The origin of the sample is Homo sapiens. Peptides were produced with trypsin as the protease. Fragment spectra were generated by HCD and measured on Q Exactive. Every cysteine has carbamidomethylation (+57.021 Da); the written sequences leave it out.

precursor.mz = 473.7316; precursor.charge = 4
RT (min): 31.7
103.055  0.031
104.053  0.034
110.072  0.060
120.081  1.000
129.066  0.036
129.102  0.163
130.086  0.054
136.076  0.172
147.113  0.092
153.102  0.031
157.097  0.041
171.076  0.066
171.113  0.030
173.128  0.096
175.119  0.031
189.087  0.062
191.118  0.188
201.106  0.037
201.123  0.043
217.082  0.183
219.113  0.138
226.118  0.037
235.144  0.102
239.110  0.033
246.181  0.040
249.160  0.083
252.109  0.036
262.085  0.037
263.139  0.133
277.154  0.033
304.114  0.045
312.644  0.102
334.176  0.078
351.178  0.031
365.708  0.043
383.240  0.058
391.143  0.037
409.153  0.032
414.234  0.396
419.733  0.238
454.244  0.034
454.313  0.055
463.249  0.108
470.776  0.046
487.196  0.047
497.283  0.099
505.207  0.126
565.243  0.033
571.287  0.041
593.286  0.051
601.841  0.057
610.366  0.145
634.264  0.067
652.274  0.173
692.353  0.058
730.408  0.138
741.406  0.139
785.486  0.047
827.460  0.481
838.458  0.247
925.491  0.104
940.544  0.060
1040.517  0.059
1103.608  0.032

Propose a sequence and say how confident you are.
DKCTFVTDSPMLNHVK
Assignment confidence: 99%

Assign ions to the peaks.
imm F 120.081, y7 838.458, y7^2+ 419.733, internal TD 217.082, b5 652.274, y1-18 129.102, y5 610.366, y6 741.406, b4 505.207, y8^2+ 463.249, y8 925.491, y4 497.283, internal VT-28 173.128, y1 147.113, b5-18 634.264, internal TD-28 189.087, imm H 110.072, y9 1040.517, y3 383.240, internal PMLNHV 692.353, y1-17 130.086, internal PMLNH 593.286, b4-18 487.196, internal TDS 304.114, internal VT 201.123, y10^2+ 571.287, y2 246.181, b2-18 226.118, internal CT 262.085, internal CTF-18 391.143, internal NH 252.109, imm M 104.053, y8-18^2+ 454.244, internal CTF 409.153, internal NHV 351.178
Probably co-isolated: FAVYLPPKAETGK, 3+, precursor 474.27. Ions: b2 219.113, y7 730.408, y8 827.460, y9 940.544, y10 1103.608